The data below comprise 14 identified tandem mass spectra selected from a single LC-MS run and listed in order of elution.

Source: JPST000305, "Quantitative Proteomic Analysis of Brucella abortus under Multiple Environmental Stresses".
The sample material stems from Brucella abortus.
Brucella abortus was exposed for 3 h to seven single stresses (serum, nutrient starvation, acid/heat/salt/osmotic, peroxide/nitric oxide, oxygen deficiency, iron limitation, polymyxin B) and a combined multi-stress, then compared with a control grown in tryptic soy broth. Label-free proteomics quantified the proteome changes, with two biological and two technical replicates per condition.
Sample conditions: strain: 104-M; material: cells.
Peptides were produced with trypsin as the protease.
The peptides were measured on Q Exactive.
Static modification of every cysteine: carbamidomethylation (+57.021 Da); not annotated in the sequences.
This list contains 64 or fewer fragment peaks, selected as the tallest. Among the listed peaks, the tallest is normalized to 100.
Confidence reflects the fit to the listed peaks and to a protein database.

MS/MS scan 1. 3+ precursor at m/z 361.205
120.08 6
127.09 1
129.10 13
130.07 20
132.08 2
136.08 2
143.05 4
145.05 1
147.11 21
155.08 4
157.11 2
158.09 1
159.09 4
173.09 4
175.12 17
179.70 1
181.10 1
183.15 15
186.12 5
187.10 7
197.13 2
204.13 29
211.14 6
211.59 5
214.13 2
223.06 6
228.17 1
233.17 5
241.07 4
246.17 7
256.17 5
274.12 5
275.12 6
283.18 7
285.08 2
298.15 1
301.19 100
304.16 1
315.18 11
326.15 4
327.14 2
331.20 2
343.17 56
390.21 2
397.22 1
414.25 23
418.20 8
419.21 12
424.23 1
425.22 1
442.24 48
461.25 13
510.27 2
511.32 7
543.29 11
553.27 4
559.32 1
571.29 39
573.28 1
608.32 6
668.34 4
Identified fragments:
| m/z | ion |
|---|---|
| 147.11 | y1 |
| 204.13 | y2 |
| 301.19 | y3 |
| 511.32 | y5 |
| 256.17 | y5 2+ |
| 214.13 | b2 |
| 343.17 | b3 |
| 442.24 | b4 |
| 571.29 | b5 |
| 668.34 | b6 |
| 129.10 | y1-H2O |
| 186.12 | y2-H2O |
| 283.18 | y3-H2O |
| 326.15 | b3-NH3 |
| 424.23 | b4-H2O |
| 553.27 | b5-H2O |
| 315.18 | a3 |
| 414.25 | a4 |
| 543.29 | a5 |
| 127.09 | internal PG-CO |
| 155.08 | internal PG |
| 183.15 | internal PI-CO |
| 211.14 | internal PI |
Proposed sequence: RGEVEPIPGK - almost certain, 99%
Calculated mass: 1080.5928 Da; Matched intensity: 71%; Taxon: Brucella abortus; Observed mass: 1080.593 Da; Stretches of unproven order: R1-G2

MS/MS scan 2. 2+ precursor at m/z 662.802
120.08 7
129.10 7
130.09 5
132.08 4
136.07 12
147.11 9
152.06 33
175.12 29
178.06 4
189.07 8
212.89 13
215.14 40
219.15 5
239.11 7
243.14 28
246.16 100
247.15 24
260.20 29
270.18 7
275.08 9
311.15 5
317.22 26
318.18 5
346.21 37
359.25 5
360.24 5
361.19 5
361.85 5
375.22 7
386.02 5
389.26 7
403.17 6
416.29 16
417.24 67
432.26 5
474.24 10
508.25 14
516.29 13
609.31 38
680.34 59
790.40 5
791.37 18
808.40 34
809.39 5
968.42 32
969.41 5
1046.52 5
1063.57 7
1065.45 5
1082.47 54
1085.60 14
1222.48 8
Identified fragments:
| m/z | ion |
|---|---|
| 175.12 | y1 |
| 246.16 | y2 |
| 361.19 | y3 |
| 508.25 | y4 |
| 609.31 | y5 |
| 680.34 | y6 |
| 808.40 | y7 |
| 968.42 | y8 |
| 1082.47 | y9 |
| 243.14 | b2 |
| 790.40 | y7-H2O |
| 791.37 | y7-NH3 |
| 1065.45 | y9-NH3 |
| 215.14 | a2 |
| 275.08 | internal NC |
| 120.08 | immonium F |
Proposed sequence: LENCQATFDAR - almost certain, 99%
Calculated mass: 1323.5877 Da; Matched intensity: 52%; Taxon: Brucella abortus; Observed mass: 1323.589 Da; Stretches of unproven order: L1-E2

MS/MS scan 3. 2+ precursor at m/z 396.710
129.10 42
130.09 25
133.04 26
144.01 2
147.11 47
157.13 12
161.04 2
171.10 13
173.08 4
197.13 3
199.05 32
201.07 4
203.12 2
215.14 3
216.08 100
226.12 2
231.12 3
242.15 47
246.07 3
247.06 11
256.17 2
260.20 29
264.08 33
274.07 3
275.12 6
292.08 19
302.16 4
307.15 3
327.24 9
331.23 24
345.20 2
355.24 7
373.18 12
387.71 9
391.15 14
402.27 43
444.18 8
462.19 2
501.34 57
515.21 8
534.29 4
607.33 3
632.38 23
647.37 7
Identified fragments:
| m/z | ion |
|---|---|
| 147.11 | y1 |
| 260.20 | y2 |
| 331.23 | y3 |
| 402.27 | y4 |
| 501.34 | y5 |
| 632.38 | y6 |
| 292.08 | b2 |
| 391.15 | b3 |
| 462.19 | b4 |
| 129.10 | y1-H2O |
| 130.09 | y1-NH3 |
| 274.07 | b2-H2O |
| 444.18 | b4-H2O |
| 515.21 | b5-H2O |
| 133.04 | a1 |
| 264.08 | a2 |
| 387.71 | precursor-H2O 2+ |
| 203.12 | internal MV-CO |
| 231.12 | internal MV |
| 256.17 | internal AAL |
| 302.16 | internal MVA |
| 355.24 | internal VAAL |
Proposed sequence: CMVAALK - almost certain, 99%
Calculated mass: 791.4034 Da; Matched intensity: 60%; Taxon: Brucella abortus; Observed mass: 791.405 Da; Stretches of unproven order: none

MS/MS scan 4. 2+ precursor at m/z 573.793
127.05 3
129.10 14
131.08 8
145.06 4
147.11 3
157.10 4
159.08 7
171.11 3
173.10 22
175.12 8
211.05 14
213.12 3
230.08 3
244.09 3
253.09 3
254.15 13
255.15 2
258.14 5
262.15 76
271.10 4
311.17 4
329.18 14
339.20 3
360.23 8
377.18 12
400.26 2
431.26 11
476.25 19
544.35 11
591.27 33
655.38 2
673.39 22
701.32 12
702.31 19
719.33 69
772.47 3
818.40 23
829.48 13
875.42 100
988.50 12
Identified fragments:
| m/z | ion |
|---|---|
| 175.12 | y1 |
| 262.15 | y2 |
| 377.18 | y3 |
| 476.25 | y4 |
| 591.27 | y5 |
| 719.33 | y6 |
| 818.40 | y7 |
| 875.42 | y8 |
| 988.50 | y9 |
| 159.08 | b2 |
| 329.18 | b4 |
| 701.32 | y6-H2O |
| 702.31 | y6-NH3 |
| 254.15 | b3-H2O |
| 311.17 | b4-H2O |
| 131.08 | a2 |
| 129.10 | internal GV-CO |
| 157.10 | internal GV |
| 171.11 | internal LG |
| 244.09 | internal QD |
| 258.14 | internal SLG |
Proposed sequence: ASLGVQDVDSR - almost certain, 99%
Calculated mass: 1145.5677 Da; Matched intensity: 77%; Taxon: Brucella abortus; Observed mass: 1145.571 Da; Stretches of unproven order: A1-S2
Further peaks fit a co-eluting peptide: GDGSGVELANVK [z=2] - y1 147.11, b3 230.08, y3 360.23, y4 431.26, y5 544.35, y6 673.39, y8 829.48

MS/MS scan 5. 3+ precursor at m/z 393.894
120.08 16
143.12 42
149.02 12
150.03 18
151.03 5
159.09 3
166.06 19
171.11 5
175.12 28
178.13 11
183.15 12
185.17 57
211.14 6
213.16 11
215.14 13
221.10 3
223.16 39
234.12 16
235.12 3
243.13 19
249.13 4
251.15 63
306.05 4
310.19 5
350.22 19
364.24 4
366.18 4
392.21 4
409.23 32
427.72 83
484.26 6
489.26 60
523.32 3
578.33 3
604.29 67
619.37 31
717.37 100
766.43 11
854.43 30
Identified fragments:
| m/z | ion |
|---|---|
| 175.12 | y1 |
| 489.26 | y3 |
| 604.29 | y4 |
| 717.37 | y5 |
| 854.43 | y6 |
| 427.72 | y6 2+ |
| 484.26 | y7 2+ |
| 213.16 | b2 |
| 185.17 | a2 |
| 223.16 | internal LH-CO |
| 251.15 | internal LH |
| 350.22 | internal VLH |
| 364.24 | internal LHI |
| 159.09 | immonium W |
Proposed sequence: LVLHIDWQR - almost certain, 99%
Calculated mass: 1178.6560 Da; Matched intensity: 65%; Taxon: Brucella abortus; Observed mass: 1178.660 Da; Stretches of unproven order: L1-V2, W7-Q8

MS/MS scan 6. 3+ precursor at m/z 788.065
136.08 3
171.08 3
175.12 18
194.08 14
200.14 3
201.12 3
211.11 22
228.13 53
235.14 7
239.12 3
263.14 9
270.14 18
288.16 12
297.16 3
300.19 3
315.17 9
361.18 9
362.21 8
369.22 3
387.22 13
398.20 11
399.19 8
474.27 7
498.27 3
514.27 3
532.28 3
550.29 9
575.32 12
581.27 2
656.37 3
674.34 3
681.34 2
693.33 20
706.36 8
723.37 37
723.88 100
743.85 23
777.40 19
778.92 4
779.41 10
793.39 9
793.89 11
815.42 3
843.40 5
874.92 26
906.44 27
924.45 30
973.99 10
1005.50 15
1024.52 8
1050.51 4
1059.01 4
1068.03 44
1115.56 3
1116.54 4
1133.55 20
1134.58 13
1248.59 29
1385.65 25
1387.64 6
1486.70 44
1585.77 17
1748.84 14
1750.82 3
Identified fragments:
| m/z | ion |
|---|---|
| 175.12 | y1 |
| 361.18 | y3 |
| 474.27 | y4 |
| 575.32 | y5 |
| 288.16 | y5 2+ |
| 706.36 | y6 |
| 906.44 | y8 |
| 1005.50 | y9 |
| 1133.55 | y10 |
| 1248.59 | y11 |
| 1385.65 | y12 |
| 693.33 | y12 2+ |
| 1486.70 | y13 |
| 743.85 | y13 2+ |
| 1748.84 | y15 |
| 874.92 | y15 2+ |
| 924.45 | y16 2+ |
| 973.99 | y17 2+ |
| 1024.52 | y18 2+ |
| 1068.03 | y19 2+ |
| 228.13 | b2 |
| 315.17 | b3 |
| 1585.77 | b14 |
| 793.39 | b14 2+ |
| 1115.56 | y10-H2O |
| 1116.54 | y10-NH3 |
| 1059.01 | y19-H2O 2+ |
| 211.11 | b2-NH3 |
| 297.16 | b3-H2O |
| 398.20 | b4-H2O |
| 399.19 | b4-NH3 |
| 498.27 | b5-NH3 |
| 200.14 | a2 |
| 201.12 | internal TV |
| 235.14 | internal VY-CO |
| 239.12 | internal TH |
| 263.14 | internal VY |
| 300.19 | internal TVV |
| 362.21 | internal VVY |
| 387.22 | internal STVV |
| 136.08 | immonium Y |
| 793.89 | b14 2+ iso1 |
Proposed sequence: VQSTVVYVTHDQVEAMTLADR - almost certain, 99%
Calculated mass: 2361.1635 Da; Matched intensity: 70%; Taxon: Brucella abortus; Observed mass: 2361.173 Da; Stretches of unproven order: V1-Q2, Y7-V8, A19-D20

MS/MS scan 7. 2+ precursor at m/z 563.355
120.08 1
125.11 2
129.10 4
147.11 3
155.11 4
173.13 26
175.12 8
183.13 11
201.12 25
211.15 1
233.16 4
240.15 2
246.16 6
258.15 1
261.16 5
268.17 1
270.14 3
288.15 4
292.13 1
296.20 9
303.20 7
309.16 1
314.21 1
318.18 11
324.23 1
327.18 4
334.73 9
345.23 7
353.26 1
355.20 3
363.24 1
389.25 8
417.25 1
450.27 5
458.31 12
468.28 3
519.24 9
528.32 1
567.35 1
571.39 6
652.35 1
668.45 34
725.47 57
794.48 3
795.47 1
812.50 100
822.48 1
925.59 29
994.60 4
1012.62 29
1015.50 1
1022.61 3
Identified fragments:
| m/z | ion |
|---|---|
| 175.12 | y1 |
| 345.23 | y3 |
| 458.31 | y4 |
| 571.39 | y5 |
| 668.45 | y6 |
| 334.73 | y6 2+ |
| 725.47 | y7 |
| 363.24 | y7 2+ |
| 812.50 | y8 |
| 925.59 | y9 |
| 1012.62 | y10 |
| 201.12 | b2 |
| 314.21 | b3 |
| 795.47 | y8-NH3 |
| 296.20 | b3-H2O |
| 173.13 | a2 |
| 211.15 | internal PI |
| 258.15 | internal LSG |
| 268.17 | internal GPI |
| 270.14 | internal SLS-H2O |
| 288.15 | internal SLS |
| 324.23 | internal PII |
| 355.20 | internal LSGP |
Proposed sequence: LSLSGPIIVAR - almost certain, 99%
Calculated mass: 1124.6917 Da; Matched intensity: 77%; Taxon: Brucella abortus; Observed mass: 1124.695 Da; Stretches of unproven order: V9-A10

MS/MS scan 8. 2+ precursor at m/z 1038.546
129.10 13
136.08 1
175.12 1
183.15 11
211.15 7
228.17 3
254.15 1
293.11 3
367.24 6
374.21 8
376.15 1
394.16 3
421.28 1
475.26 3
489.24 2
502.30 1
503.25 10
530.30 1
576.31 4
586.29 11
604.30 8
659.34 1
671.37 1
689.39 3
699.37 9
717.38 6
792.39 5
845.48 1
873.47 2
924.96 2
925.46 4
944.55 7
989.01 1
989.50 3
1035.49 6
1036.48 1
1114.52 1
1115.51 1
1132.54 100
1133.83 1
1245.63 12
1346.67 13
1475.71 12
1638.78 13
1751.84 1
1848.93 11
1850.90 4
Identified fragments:
| m/z | ion |
|---|---|
| 175.12 | y1 |
| 475.26 | y5 |
| 576.31 | y6 |
| 792.39 | y8 |
| 1035.49 | y10 |
| 1132.54 | y11 |
| 1245.63 | y12 |
| 1346.67 | y13 |
| 1475.71 | y14 |
| 1638.78 | y15 |
| 1751.84 | y16 |
| 1848.93 | y17 |
| 924.96 | y17 2+ |
| 989.01 | y18 2+ |
| 228.17 | b2 |
| 944.55 | b8 |
| 1114.52 | y11-H2O |
| 1115.51 | y11-NH3 |
| 211.15 | b2-NH3 |
| 421.28 | b4-NH3 |
| 293.11 | internal YE |
| 374.21 | internal PIY |
| 376.15 | internal YET-H2O |
| 394.16 | internal YET |
| 502.30 | internal KPIY |
| 503.25 | internal PIYE |
| 604.30 | internal PIYET |
| 717.38 | internal PIYETL |
| 136.08 | immonium Y |
| 925.46 | y17 2+ iso1 |
Proposed sequence: VKPIYETLPGWSETTAGAR - almost certain, 99%
Calculated mass: 2075.0688 Da; Matched intensity: 77%; Taxon: Brucella abortus; Observed mass: 2075.077 Da; Stretches of unproven order: G10-W11, S12-E13, T15-A18

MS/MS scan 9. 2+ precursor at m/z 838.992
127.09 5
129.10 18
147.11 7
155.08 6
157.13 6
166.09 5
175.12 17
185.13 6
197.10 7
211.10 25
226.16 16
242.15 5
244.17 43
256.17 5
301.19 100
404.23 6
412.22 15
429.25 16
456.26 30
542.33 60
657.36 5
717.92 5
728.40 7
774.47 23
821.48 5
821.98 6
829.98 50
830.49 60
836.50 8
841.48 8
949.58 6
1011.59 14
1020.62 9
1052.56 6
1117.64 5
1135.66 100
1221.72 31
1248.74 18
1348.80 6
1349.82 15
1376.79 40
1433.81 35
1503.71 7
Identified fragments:
| m/z | ion |
|---|---|
| 147.11 | y1 |
| 244.17 | y2 |
| 301.19 | y3 |
| 429.25 | y4 |
| 542.33 | y5 |
| 657.36 | y6 |
| 728.40 | y7 |
| 841.48 | y8 |
| 1011.59 | y10 |
| 1221.72 | y12 |
| 717.92 | y14 2+ |
| 774.47 | y15 2+ |
| 456.26 | b4 |
| 836.50 | b8 |
| 949.58 | b9 |
| 1020.62 | b10 |
| 1135.66 | b11 |
| 1248.74 | b12 |
| 1376.79 | b13 |
| 1433.81 | b14 |
| 129.10 | y1-H2O |
| 226.16 | y2-H2O |
| 412.22 | y4-NH3 |
| 1117.64 | b11-H2O |
| 1348.80 | a13 |
| 829.98 | precursor-H2O 2+ |
| 830.49 | precursor-NH3 2+ |
| 127.09 | internal GP-CO |
| 155.08 | internal GP |
| 157.13 | internal LA-CO |
| 185.13 | internal LA |
| 242.15 | internal LQ |
Proposed sequence: ELGRPIGILADLQGPK - almost certain, 99%
Calculated mass: 1675.9621 Da; Matched intensity: 88%; Taxon: Brucella abortus; Observed mass: 1675.969 Da; Stretches of unproven order: G3-R4, P5-I6, G7-I8

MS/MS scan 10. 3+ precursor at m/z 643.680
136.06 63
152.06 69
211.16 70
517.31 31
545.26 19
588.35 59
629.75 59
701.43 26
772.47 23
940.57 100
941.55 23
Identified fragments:
| m/z | ion |
|---|---|
| 517.31 | y5 |
| 588.35 | y6 |
| 701.43 | y7 |
| 772.47 | y8 |
| 940.57 | y10 |
Proposed sequence: GSVDVFQQQPAALAALSAR - highly likely, 90%
Calculated mass: 1928.0116 Da; Matched intensity: 44%; Taxon: Brucella abortus; Observed mass: 1928.018 Da; Stretches of unproven order: G1-Q9, P10-A11, A15-R19

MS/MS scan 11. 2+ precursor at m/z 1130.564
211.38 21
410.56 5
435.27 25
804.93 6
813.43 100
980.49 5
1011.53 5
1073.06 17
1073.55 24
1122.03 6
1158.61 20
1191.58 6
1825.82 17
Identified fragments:
| m/z | ion |
|---|---|
| 435.27 | y3 |
| 1011.53 | y8 |
| 1158.61 | y9 |
| 813.43 | y13 2+ |
| 1073.06 | y17 2+ |
| 1825.82 | b15 |
| 804.93 | y13-NH3 2+ |
| 1122.03 | precursor-NH3 2+ |
Proposed sequence: DYQLDPVRDFPQHVDFLR - highly likely, 90%
Calculated mass: 2259.1073 Da; Matched intensity: 76%; Taxon: Brucella abortus; Observed mass: 2259.113 Da; Stretches of unproven order: Y2-D5, P6-D9, P11-D15, F16-R18

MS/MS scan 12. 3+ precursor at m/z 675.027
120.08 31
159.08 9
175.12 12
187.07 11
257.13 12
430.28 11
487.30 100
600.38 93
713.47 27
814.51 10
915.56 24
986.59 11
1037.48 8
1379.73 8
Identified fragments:
| m/z | ion |
|---|---|
| 175.12 | y1 |
| 430.28 | y4 |
| 487.30 | y5 |
| 600.38 | y6 |
| 713.47 | y7 |
| 814.51 | y8 |
| 915.56 | y9 |
| 986.59 | y10 |
| 187.07 | b2 |
| 1037.48 | b10 |
| 159.08 | a2 |
| 257.13 | internal QQ |
| 120.08 | immonium F |
Proposed sequence: DAFGAQQYGVATTILGAALR - highly likely, 90%
Calculated mass: 2022.0534 Da; Matched intensity: 98%; Taxon: Brucella abortus; Observed mass: 2022.059 Da; Stretches of unproven order: D1-A2, F3-V10, A17-L19

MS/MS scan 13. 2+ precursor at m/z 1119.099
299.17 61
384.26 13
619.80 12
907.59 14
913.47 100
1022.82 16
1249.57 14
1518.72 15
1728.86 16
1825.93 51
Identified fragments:
| m/z | ion |
|---|---|
| 1249.57 | y11 |
| 1518.72 | y14 |
| 1728.86 | y16 |
| 1825.93 | y17 |
| 913.47 | y17 2+ |
| 299.17 | b3 |
Proposed sequence: LANLPPIGVICELVNDDGTVK - highly likely, 90%
Calculated mass: 2236.1773 Da; Matched intensity: 82%; Taxon: Brucella abortus; Observed mass: 2236.183 Da; Stretches of unproven order: L1-N3, P6-I7, G8-I10, C11-K21

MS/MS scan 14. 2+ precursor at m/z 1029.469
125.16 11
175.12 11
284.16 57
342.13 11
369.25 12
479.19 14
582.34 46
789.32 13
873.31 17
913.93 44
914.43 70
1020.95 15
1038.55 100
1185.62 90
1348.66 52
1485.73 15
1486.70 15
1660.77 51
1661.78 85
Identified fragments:
| m/z | ion |
|---|---|
| 175.12 | y1 |
| 582.34 | y4 |
| 1038.55 | y8 |
| 1185.62 | y9 |
| 1348.66 | y10 |
| 1485.73 | y11 |
| 913.93 | y14 2+ |
| 873.31 | b7 |
| 1020.95 | precursor-NH3 2+ |
| 342.13 | internal PED |
| 479.19 | internal PEDH |
| 789.32 | internal PEDHYF |
| 914.43 | y14 2+ iso1 |
Proposed sequence: CAPEDHYFPMIDLFFR - highly likely, 90%
Calculated mass: 2056.9175 Da; Matched intensity: 68%; Taxon: Brucella abortus; Observed mass: 2056.923 Da; Stretches of unproven order: C1-A2, P3-D5, P9-D12, L13-F15